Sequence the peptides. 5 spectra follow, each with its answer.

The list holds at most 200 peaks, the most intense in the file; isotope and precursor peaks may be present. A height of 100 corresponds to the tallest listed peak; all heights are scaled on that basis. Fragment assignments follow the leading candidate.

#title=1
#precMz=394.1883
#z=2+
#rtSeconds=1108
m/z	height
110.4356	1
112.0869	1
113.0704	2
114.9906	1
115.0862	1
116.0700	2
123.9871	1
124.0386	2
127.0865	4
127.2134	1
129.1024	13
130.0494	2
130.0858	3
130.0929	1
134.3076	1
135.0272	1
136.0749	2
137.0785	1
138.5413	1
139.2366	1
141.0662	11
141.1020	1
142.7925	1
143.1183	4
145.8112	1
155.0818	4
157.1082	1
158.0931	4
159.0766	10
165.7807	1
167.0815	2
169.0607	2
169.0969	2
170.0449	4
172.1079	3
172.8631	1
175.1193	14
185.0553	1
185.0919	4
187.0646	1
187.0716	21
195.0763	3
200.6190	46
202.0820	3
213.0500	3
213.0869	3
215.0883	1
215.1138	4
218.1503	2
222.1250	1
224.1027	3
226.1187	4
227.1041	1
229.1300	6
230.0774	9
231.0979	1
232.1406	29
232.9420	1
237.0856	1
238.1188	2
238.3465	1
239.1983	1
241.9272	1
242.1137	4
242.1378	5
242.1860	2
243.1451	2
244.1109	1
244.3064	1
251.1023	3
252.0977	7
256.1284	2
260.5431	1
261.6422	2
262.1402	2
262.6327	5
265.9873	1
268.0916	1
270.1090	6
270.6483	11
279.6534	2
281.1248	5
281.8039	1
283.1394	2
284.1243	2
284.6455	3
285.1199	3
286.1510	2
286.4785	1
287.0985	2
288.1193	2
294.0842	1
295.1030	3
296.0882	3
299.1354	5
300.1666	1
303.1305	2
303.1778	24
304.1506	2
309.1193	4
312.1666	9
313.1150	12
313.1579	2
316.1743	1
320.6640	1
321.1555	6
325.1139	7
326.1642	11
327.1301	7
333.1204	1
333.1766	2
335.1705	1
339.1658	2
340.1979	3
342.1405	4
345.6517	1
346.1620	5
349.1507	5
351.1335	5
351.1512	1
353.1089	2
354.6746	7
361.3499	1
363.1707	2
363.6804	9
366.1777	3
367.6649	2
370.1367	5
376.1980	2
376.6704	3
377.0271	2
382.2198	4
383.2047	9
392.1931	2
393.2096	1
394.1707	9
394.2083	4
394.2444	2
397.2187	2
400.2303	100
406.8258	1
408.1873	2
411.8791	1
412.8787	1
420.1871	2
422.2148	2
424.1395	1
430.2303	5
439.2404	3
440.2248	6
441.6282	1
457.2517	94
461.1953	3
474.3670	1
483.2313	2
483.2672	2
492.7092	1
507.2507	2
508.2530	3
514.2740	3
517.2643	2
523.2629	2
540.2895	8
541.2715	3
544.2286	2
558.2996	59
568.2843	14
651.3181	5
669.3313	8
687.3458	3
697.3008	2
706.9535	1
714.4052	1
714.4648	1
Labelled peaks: [(175.1193, "y1"), (232.1406, "y2"), (303.1778, "y3"), (400.2303, "y4"), (200.6190, "y4 2+"), (457.2517, "y5"), (229.1300, "y5 2+"), (558.2996, "y6"), (279.6534, "y6 2+"), (687.3458, "y7"), (230.0774, "b2"), (157.1082, "y1-H2O"), (158.0931, "y1-NH3"), (215.1138, "y2-NH3"), (286.1510, "y3-NH3"), (382.2198, "y4-H2O"), (383.2047, "y4-NH3"), (440.2248, "y5-NH3"), (540.2895, "y6-H2O"), (541.2715, "y6-NH3"), (270.6483, "y6-H2O 2+"), (669.3313, "y7-H2O"), (335.1705, "y7-H2O 2+"), (313.1150, "b3-H2O"), (370.1367, "b4-H2O"), (202.0820, "a2"), (303.1305, "a3"), (127.0865, "internal GP-CO"), (141.0662, "internal TG-H2O"), (141.1020, "internal PA-CO"), (155.0818, "internal GP"), (159.0766, "internal TG"), (169.0969, "internal PA"), (213.0869, "internal ET-H2O"), (226.1187, "internal GPA"), (231.0979, "internal ET"), (238.1188, "internal TGP-H2O"), (256.1284, "internal TGP"), (270.1090, "internal ETG-H2O"), (283.1394, "internal GPAG"), (288.1193, "internal ETG"), (112.0869, "imm R-NH3")]
Likeliest peptide: (carb)-GETGPAGR
Conf.: 0.99
Formula: C30H50N12O13
Matched intensity: 59%
Neutral mass: 786.362 Da
Order taken from the database: none

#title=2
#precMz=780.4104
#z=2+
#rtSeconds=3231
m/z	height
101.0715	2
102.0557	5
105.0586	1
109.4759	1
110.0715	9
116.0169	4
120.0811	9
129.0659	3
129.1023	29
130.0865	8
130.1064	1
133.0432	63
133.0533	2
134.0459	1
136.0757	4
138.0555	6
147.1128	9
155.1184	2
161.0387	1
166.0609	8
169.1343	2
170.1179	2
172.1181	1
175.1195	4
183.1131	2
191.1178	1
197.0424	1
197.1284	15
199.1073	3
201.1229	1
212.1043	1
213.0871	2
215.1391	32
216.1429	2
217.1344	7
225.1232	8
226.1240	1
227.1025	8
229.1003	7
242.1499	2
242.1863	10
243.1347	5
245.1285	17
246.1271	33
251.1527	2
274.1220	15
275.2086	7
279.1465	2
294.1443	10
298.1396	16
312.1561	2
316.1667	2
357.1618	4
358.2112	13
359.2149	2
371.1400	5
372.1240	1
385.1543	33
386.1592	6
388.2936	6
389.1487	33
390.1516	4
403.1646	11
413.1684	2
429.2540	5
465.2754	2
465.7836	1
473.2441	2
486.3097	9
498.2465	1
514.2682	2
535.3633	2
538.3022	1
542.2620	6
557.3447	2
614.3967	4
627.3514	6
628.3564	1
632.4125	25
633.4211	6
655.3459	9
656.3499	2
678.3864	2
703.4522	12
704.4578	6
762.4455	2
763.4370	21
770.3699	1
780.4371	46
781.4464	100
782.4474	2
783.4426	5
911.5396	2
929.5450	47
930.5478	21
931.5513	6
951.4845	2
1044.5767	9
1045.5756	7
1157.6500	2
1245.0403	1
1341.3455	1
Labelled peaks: [(147.1128, "y1"), (275.2086, "y2"), (388.2936, "y3"), (535.3633, "y4"), (632.4125, "y5"), (703.4522, "y6"), (929.5450, "y8"), (465.2754, "y8 2+"), (1044.5767, "y9"), (1157.6500, "y10"), (243.1347, "b2"), (403.1646, "b3"), (129.1023, "y1-H2O"), (130.0865, "y1-NH3"), (911.5396, "y8-H2O"), (225.1232, "b2-H2O"), (385.1543, "b3-H2O"), (498.2465, "b4-H2O"), (102.0557, "a1"), (215.1391, "a2"), (298.1396, "internal PEA"), (316.1667, "internal APF"), (358.2112, "internal PFL"), (389.1487, "internal C(cam)LD"), (413.1684, "internal DPEA"), (486.3097, "internal PFLK"), (542.2620, "internal PEAPF"), (655.3459, "internal PEAPFL"), (120.0811, "imm F"), (133.0432, "imm C(cam)"), (130.1064, "y1-H2O M+1"), (134.0459, "imm C(cam) M+1"), (216.1429, "a2 M+1"), (226.1240, "b2-H2O M+1"), (359.2149, "internal PFL M+1"), (386.1592, "b3-H2O M+1"), (390.1516, "internal C(cam)LD M+1"), (633.4211, "y5 M+1"), (656.3499, "internal PEAPFL M+1"), (704.4578, "y6 M+1"), (930.5478, "y8 M+1"), (931.5513, "y8 M+2"), (1045.5756, "y9 M+1")]
Likeliest peptide: EIC(cam)LDPEAPFLKK
Conf.: 0.99
Formula: C71H114N16O21S
Matched intensity: 54%
Neutral mass: 1558.806 Da
Order taken from the database: E1-I2, P6-E7

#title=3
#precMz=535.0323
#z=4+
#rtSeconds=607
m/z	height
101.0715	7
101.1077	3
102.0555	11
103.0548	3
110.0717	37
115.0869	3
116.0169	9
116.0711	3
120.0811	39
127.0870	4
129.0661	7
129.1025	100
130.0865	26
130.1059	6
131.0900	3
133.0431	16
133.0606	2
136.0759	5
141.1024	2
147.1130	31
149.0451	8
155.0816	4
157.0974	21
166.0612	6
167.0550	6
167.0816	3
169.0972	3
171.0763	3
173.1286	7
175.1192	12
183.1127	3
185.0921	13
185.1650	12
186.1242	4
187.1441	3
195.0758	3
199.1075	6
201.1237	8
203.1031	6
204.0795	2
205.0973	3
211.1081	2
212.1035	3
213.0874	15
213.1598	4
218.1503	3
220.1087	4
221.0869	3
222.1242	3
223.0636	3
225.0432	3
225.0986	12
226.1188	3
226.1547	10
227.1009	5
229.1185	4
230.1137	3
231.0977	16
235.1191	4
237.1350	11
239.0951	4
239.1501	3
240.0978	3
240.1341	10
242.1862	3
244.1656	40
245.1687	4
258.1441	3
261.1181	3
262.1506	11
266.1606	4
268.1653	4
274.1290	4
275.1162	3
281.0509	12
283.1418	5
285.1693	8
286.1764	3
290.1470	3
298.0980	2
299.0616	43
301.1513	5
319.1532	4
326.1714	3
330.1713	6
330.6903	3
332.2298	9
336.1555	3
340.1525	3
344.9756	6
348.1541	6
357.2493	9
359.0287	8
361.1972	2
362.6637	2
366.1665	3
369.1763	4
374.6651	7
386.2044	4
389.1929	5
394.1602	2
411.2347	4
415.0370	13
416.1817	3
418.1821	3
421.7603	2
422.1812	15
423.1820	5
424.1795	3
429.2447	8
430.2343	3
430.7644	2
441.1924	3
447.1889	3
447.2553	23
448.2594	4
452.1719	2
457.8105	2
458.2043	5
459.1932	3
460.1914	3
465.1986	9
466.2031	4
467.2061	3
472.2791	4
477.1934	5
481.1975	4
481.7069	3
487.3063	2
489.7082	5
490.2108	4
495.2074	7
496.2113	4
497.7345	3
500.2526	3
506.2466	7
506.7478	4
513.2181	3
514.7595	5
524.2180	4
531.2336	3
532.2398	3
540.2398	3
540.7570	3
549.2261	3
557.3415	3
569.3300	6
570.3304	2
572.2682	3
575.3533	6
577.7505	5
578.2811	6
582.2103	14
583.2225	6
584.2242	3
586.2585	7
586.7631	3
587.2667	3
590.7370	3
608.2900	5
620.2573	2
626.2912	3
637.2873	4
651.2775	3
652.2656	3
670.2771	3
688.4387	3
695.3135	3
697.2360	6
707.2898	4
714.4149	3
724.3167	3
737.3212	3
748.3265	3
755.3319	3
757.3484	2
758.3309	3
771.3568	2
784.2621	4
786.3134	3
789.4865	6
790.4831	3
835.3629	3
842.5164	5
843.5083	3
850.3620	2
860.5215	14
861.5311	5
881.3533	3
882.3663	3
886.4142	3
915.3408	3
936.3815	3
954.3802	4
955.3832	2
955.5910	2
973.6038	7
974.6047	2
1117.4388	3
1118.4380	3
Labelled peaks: [(147.1130, "y1"), (332.2298, "y3"), (447.2553, "y4"), (575.3533, "y5"), (688.4387, "y6"), (789.4865, "y7"), (860.5215, "y8"), (430.7644, "y8 2+"), (973.6038, "y9"), (487.3063, "y9 2+"), (185.0921, "b2"), (707.2898, "b7"), (418.1821, "b8 2+"), (129.1025, "y1-H2O"), (130.0865, "y1-NH3"), (429.2447, "y4-H2O"), (430.2343, "y4-NH3"), (842.5164, "y8-H2O"), (421.7603, "y8-H2O 2+"), (955.5910, "y9-H2O"), (167.0816, "b2-H2O"), (524.2180, "b10-H2O 2+"), (157.0974, "a2"), (268.1653, "internal IAT-H2O"), (283.1418, "internal AQT-H2O"), (286.1764, "internal IAT"), (301.1513, "internal AQT"), (389.1929, "internal PGPH"), (452.1719, "internal GPHC(cam)"), (549.2261, "internal PGPHC(cam)"), (620.2573, "internal PGPHC(cam)A"), (101.0715, "imm Q"), (101.1077, "imm K"), (102.0555, "imm E"), (110.0717, "imm H"), (133.0431, "imm C(cam)"), (130.1059, "y1-H2O M+1"), (131.0900, "y1-NH3 M+1"), (448.2594, "y4 M+1"), (790.4831, "y7 M+1"), (861.5311, "y8 M+1"), (974.6047, "y9 M+1")]
Likeliest peptide: SPGPHC(cam)AQTEVIATLKN(deam)GKK
Conf.: 0.90
Formula: C91H153N27O30S
Matched intensity: 34%
Neutral mass: 2136.100 Da
Order taken from the database: S1-P2, G3-A7, T9-V11, G18-K19

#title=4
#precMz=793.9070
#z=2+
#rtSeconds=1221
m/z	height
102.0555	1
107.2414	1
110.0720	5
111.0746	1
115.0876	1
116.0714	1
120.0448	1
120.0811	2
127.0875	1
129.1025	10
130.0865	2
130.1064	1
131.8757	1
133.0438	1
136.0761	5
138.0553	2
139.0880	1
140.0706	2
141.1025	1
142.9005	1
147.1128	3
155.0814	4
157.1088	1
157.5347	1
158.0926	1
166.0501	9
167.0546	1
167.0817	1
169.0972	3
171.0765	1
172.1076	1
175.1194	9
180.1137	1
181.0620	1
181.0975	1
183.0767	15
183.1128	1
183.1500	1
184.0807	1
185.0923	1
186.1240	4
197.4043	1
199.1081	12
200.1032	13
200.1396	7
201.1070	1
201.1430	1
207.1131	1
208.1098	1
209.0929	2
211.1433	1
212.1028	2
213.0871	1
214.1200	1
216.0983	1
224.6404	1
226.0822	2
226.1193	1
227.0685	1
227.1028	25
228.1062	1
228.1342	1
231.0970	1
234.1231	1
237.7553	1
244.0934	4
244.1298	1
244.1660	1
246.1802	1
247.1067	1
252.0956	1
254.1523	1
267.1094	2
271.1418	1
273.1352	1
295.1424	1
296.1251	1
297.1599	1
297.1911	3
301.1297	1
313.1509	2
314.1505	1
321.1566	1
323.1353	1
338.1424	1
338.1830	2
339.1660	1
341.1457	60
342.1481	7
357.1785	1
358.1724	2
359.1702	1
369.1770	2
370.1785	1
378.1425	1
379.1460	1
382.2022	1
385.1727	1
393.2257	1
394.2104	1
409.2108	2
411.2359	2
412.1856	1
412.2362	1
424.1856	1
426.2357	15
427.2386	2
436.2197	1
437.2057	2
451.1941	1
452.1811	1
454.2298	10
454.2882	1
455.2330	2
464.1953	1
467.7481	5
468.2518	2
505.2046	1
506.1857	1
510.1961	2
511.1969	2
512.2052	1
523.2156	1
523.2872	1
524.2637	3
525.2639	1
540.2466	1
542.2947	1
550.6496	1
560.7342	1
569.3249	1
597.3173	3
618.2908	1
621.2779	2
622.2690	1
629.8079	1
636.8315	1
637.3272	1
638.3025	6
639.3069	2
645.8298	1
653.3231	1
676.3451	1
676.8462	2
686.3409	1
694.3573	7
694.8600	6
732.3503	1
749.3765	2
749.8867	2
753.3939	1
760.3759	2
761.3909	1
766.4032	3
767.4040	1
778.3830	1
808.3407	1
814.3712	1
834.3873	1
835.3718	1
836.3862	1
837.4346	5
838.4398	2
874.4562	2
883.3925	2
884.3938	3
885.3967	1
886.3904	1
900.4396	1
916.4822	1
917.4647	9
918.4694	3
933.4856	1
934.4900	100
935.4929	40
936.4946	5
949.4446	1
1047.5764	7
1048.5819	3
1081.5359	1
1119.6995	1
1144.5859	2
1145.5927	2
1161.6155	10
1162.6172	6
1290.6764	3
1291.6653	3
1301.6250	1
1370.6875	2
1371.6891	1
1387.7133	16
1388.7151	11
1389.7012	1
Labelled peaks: [(175.1194, "y1"), (338.1830, "y2"), (524.2637, "y3"), (638.3025, "y4"), (766.4032, "y5"), (837.4346, "y6"), (934.4900, "y7"), (467.7481, "y7 2+"), (1047.5764, "y8"), (1161.6155, "y9"), (645.8298, "y10 2+"), (1387.7133, "y11"), (694.3573, "y11 2+"), (200.1032, "b2"), (297.1599, "b3"), (540.2466, "b5"), (653.3231, "b6"), (157.1088, "y1-H2O"), (158.0926, "y1-NH3"), (321.1566, "y2-NH3"), (621.2779, "y4-NH3"), (749.3765, "y5-NH3"), (917.4647, "y7-NH3"), (1144.5859, "y9-NH3"), (636.8315, "y10-H2O 2+"), (637.3272, "y10-NH3 2+"), (1370.6875, "y11-NH3"), (183.0767, "b2-NH3"), (523.2156, "b5-NH3"), (172.1076, "a2"), (141.1025, "internal PA-CO"), (169.0972, "internal PA"), (183.1500, "internal IP-CO"), (199.1081, "internal PE-CO"), (200.1396, "internal AK"), (209.0929, "internal PE-H2O"), (211.1433, "internal IP"), (216.0983, "internal EN-CO"), (226.0822, "internal EN-H2O"), (226.1193, "internal QP"), (227.1028, "internal PE"), (228.1342, "internal NI"), (244.0934, "internal EN"), (273.1352, "internal NW-CO"), (297.1911, "internal PAK"), (301.1297, "internal NW"), (323.1353, "internal PEN-H2O"), (339.1660, "internal ENI-H2O"), (341.1457, "internal PEN"), (357.1785, "internal ENI"), (411.2359, "internal PAKN"), (454.2298, "internal PENI"), (464.1953, "internal NWY"), (597.3173, "internal PAKNW"), (760.3759, "internal PAKNWY"), (102.0555, "imm E"), (136.0761, "imm Y"), (184.0807, "b2-NH3 M+1"), (201.1070, "b2 M+1"), (201.1430, "internal AK M+1"), (228.1062, "internal PE M+1"), (342.1481, "internal PEN M+1"), (412.2362, "internal PAKN M+1"), (455.2330, "internal PENI M+1"), (468.2518, "y7 2+ M+1"), (525.2639, "y3 M+1"), (639.3069, "y4 M+1"), (694.8600, "y11 2+ M+1"), (767.4040, "y5 M+1"), (838.4398, "y6 M+1"), (918.4694, "y7-NH3 M+1"), (935.4929, "y7 M+1"), (936.4946, "y7 M+2"), (1048.5819, "y8 M+1"), (1145.5927, "y9-NH3 M+1"), (1162.6172, "y9 M+1"), (1371.6891, "y11-NH3 M+1"), (1388.7151, "y11 M+1")]
Likeliest peptide: AQPENIPAKNWYR
Conf.: 0.99
Formula: C72H107N21O20
Matched intensity: 77%
Neutral mass: 1585.799 Da
Order taken from the database: A1-Q2

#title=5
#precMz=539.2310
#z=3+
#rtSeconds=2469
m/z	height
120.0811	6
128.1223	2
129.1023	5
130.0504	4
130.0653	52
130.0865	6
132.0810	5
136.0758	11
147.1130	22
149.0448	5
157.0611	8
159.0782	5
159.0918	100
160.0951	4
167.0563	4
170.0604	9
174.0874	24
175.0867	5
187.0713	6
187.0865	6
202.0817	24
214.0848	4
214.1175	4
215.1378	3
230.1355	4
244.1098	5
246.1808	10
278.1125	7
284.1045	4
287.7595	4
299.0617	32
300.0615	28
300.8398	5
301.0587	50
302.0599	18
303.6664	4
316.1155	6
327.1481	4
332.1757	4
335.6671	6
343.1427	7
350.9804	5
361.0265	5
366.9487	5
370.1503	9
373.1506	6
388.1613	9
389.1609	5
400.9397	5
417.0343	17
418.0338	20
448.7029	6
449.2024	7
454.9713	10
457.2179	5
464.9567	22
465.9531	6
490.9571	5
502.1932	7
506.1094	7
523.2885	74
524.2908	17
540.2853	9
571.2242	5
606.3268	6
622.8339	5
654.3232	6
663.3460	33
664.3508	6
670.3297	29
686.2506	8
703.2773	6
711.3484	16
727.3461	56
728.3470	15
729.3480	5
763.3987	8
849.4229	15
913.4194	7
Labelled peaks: [(147.1130, "y1"), (246.1808, "y2"), (523.2885, "y5"), (670.3297, "y6"), (335.6671, "y6 2+"), (727.3461, "y7"), (913.4194, "y8"), (457.2179, "y8 2+"), (202.0817, "b2"), (388.1613, "b3"), (703.2773, "b6"), (129.1023, "y1-H2O"), (130.0865, "y1-NH3"), (606.3268, "y6-CH4SO"), (303.6664, "y6-CH4SO 2+"), (327.1481, "y6-NH3 2+"), (663.3460, "y7-CH4SO"), (849.4229, "y8-CH4SO"), (448.7029, "y8-NH3 2+"), (370.1503, "b3-H2O"), (686.2506, "b6-NH3"), (174.0874, "a2"), (159.0782, "internal GE-CO"), (187.0713, "internal GE"), (244.1098, "internal WG"), (278.1125, "internal GGY"), (316.1155, "internal GEE"), (373.1506, "internal WGE"), (502.1932, "internal WGEE"), (136.0758, "imm Y"), (159.0918, "imm W"), (160.0951, "imm W M+1"), (389.1609, "b3 M+1"), (449.2024, "y8-NH3 2+ M+1"), (524.2908, "y5 M+1"), (664.3508, "y7-CH4SO M+1"), (728.3470, "y7 M+1"), (729.3480, "y7 M+2")]
Likeliest peptide: NSWGEEWGM(ox)GGYVK
Conf.: 0.99
Formula: C72H98N18O23S
Matched intensity: 57%
Neutral mass: 1614.671 Da
Order taken from the database: N1-S2, G4-E6, G10-Y12

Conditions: Taxon: Homo sapiens. Protein digestion was performed with trypsin. Fragmentation = HCD.